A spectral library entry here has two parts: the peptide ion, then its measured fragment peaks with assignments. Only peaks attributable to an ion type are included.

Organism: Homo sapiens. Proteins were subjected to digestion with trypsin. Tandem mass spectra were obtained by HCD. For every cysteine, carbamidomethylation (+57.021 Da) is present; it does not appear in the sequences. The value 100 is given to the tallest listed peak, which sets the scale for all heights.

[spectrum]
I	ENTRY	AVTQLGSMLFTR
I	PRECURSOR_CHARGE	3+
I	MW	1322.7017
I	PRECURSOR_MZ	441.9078
> 101.072 4 <immonium Q>
> 104.053 25 <immonium M>
> 120.081 26 <immonium F>
> 143.118 53 <a2>
> 158.093 6 <y1-NH3>
> 171.113 22 <b2>
> 175.119 28 <y1>
> 183.113 3 <VT-H2O internal>
> 201.124 4 <VT internal>
> 212.103 5 <TQ-H2O internal>
> 212.121 4 <y3 2+>
> 221.129 3 <FT-CO internal>
> 230.114 37 <TQ internal>
> 242.151 3 <QL internal>
> 249.123 3 <FT internal>
> 254.150 4 <b3-H2O>
> 259.141 10 <y2-NH3>
> 268.664 4 <y4 2+>
> 272.160 3 <b3>
> 276.167 24 <y2>
> 311.172 3 <VTQ-H2O internal>
> 329.183 3 <VTQ internal>
> 343.199 5 <TQL internal>
> 382.209 6 <b4-H2O>
> 400.220 8 <b4>
> 405.225 4 <y3-H2O>
> 406.208 7 <y7 2+>
> 423.236 100 <y3>
> 513.306 4 <b5>
> 536.320 66 <y4>
> 639.347 9 <b7-H2O>
> 657.360 4 <b7>
> 667.361 12 <y5>
> 754.393 11 <y6>
> 770.388 3 <b8-H2O>
> 793.402 6 <y7-H2O>
> 811.414 21 <y7>
> 906.486 8 <y8-H2O>
> 924.498 20 <y8>
ID confidence: secure